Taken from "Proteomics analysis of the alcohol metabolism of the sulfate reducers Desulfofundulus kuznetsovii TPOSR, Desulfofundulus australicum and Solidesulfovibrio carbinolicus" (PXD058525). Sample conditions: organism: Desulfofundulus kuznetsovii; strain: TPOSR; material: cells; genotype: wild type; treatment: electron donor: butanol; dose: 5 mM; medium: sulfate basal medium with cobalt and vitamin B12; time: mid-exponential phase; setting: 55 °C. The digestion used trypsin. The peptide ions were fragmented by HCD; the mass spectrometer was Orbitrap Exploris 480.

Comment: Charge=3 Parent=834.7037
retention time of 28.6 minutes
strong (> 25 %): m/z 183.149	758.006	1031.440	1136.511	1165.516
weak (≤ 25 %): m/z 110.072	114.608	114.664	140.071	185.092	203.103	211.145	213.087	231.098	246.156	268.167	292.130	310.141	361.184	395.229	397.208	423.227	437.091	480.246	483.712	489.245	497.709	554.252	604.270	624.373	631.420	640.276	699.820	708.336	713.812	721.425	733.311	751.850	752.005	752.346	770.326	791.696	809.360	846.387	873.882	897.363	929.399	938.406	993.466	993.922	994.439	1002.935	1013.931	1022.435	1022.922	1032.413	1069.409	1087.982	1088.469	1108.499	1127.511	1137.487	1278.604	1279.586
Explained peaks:
- imm H, 110.072
- int(PI-CO), 183.149
- a2+, 203.103
- int(PI), 211.145
- b2-H2O+, 213.087
- b2+, 231.098
- y2+, 246.156
- int(PIG), 268.167
- b3-H2O+, 310.141
- y3+, 361.184
- int(PIGE), 397.208
- b4-H2O+, 423.227
- b5-H2O+, 480.246
- y4+, 489.245
- y5+, 604.270
- y12-NH3++, 699.820
- y12++, 708.336
- y6+, 733.311
- y13++, 751.850
- y13++ isotope, 752.346
- y20+++, 758.006
- y14++, 809.360
- y7+, 846.387
- y15++, 873.882
- y16-H2O++, 929.399
- y16++, 938.406
- y8+, 993.466
- y17-H2O++, 993.922
- y17++, 1002.935
- y18-H2O++, 1022.435
- y18-NH3++, 1022.922
- y18++, 1031.440
- y19++, 1087.982
- y9+, 1108.499
- y20-H2O++, 1127.511
- y20++, 1136.511
- y10+, 1165.516
- y11+, 1278.604
Matches:
  ETPIGEEEDSHLGDFIEDQDAR (prob. 0.99)
Modified residues: none
Precursor mass error: +2.5 ppm
Share of listed intensity explained: 73%
Bond coverage: 19 of 21
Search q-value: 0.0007
Precursor neutral mass: 2501.089 Da
Termini: one end was not made by the enzyme